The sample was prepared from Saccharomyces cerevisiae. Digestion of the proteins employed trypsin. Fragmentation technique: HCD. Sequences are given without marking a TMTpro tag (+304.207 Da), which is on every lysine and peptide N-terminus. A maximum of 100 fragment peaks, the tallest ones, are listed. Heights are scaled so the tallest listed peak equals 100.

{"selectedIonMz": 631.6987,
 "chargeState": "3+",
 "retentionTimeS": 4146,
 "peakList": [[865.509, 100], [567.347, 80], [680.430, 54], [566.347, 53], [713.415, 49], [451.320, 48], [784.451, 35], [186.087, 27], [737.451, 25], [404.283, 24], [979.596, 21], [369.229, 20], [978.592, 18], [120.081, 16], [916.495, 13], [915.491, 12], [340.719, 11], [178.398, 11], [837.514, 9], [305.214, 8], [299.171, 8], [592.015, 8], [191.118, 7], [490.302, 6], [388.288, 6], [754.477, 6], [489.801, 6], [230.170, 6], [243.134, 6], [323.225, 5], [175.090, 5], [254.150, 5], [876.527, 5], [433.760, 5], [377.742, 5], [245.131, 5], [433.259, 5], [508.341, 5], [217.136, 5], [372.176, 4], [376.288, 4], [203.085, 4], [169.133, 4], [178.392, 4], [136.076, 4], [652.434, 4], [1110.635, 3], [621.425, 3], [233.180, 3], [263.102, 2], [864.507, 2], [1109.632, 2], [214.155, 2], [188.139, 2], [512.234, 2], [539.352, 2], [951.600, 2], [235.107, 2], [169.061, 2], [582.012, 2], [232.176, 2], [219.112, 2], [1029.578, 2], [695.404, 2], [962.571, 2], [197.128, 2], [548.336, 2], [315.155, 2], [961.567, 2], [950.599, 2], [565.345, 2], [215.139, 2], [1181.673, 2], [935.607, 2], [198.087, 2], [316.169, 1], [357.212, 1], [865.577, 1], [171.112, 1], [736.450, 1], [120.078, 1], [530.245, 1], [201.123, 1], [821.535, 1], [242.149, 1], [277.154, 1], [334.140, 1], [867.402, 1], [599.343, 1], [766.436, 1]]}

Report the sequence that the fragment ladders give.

Since the precursor at m/z 631.6987 has charge 3+, its neutral mass is 1892.074 Da.

Take water plus a proton (19.018) as the start and read the y series from the C-terminus:
y1 451.320: +432.302 = K(+304.21)
y2 566.347: +115.027 = D
y3 713.415: +147.068 = F
y4 784.451: +71.036 = A
y5 915.491: +131.040 = M
From the end of the y ladder to the whole peptide (MH+): 977.59 = residues left unassigned

The b ladder begins at 1.007 (a proton) and is read from the N-terminus:
b1 404.283: +403.276 = V with the terminal +304.21
b2 567.347: +163.064 = Y
b3 680.430: +113.083 = L/I
b4 737.451: +57.021 = G
b5 865.509: +128.058 = Q
b6 978.592: +113.083 = L/I
b7 1109.632: +131.040 = M

Match: VYIGQLMAFDK, calculated mass 1892.073 Da. Note that the steps do not separate L from I.

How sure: 0.99
Marked peaks: b5 at 865.51, b2 at 567.35, b3 at 680.43, y2 at 566.35, y3 at 713.42, y1 at 451.32, y4 at 784.45, internal GQ at 186.09, b4 at 737.45, b1 at 404.28, b6 M+1 at 979.60, b6 at 978.59, imm F at 120.08, y5 M+1 at 916.50, y5 at 915.49, a5 at 837.51, intact tag at 305.21, internal IGQ at 299.17, internal AF-CO at 191.12, internal MA-CO at 175.09, internal LM at 245.13, internal LM-CO at 217.14, a1 at 376.29, internal MA at 203.09, imm Y at 136.08, a3 at 652.43, b7 M+1 at 1110.64, internal FD at 263.10, b7 at 1109.63, internal QL-CO at 214.16, a2 at 539.35, internal FD-CO at 235.11, internal AF at 219.11, y3-H2O at 695.40, b6-NH3 M+1 at 962.57, y2-H2O at 548.34, b6-NH3 at 961.57, a6 at 950.60, internal LMA at 316.17, y3++ at 357.21, internal IG at 171.11, internal QL at 242.15, internal YI at 277.15, internal AFD at 334.14, y4-H2O at 766.44